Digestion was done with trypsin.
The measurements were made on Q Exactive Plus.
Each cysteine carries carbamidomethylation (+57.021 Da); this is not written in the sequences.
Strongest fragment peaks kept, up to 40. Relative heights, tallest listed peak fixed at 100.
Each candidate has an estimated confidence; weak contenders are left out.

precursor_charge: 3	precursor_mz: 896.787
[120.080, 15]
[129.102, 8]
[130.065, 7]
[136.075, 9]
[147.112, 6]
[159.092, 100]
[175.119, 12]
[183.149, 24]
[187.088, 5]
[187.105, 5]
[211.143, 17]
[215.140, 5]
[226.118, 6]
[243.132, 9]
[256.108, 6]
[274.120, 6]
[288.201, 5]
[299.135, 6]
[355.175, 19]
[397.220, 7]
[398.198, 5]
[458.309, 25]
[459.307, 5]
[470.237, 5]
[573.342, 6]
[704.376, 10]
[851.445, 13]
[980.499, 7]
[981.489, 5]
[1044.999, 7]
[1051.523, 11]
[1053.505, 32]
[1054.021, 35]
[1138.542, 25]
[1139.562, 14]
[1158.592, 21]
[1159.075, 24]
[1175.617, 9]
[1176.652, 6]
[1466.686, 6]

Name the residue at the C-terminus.
Residue: arginine (R).

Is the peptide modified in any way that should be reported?
Nope.

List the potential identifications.
VSWPLPSNVNKDNVSAEFMDGILR (prob. 0.99)

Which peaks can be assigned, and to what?
120.080: immonium F, 159.092: immonium W, 175.119: y1, 183.149: internal-PL-CO, 187.105: b2, 211.143: internal-PL, 256.108: internal-SW-H2O, 274.120: internal-SW, 288.201: y2, 299.135: internal-PSN, 355.175: b3-H2O, 397.220: internal-WPL, 458.309: y4, 470.237: b4, 573.342: y5, 704.376: y6, 851.445: y7, 980.499: y8, 1044.999: y19-NH3²⁺, 1051.523: y9, 1053.505: y19²⁺, 1138.542: y10, 1158.592: y21²⁺, 1466.686: y13

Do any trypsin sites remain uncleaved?
Total missed: 1 (after K11).

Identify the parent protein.
26-kD peroxisomal membrane protein (A7VJH1), residues 257 to 280; the same sequence is also encoded elsewhere (other genes: 4).

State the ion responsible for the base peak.
m/z 159.092 is due to immonium W, that is, the immonium ion of tryptophan.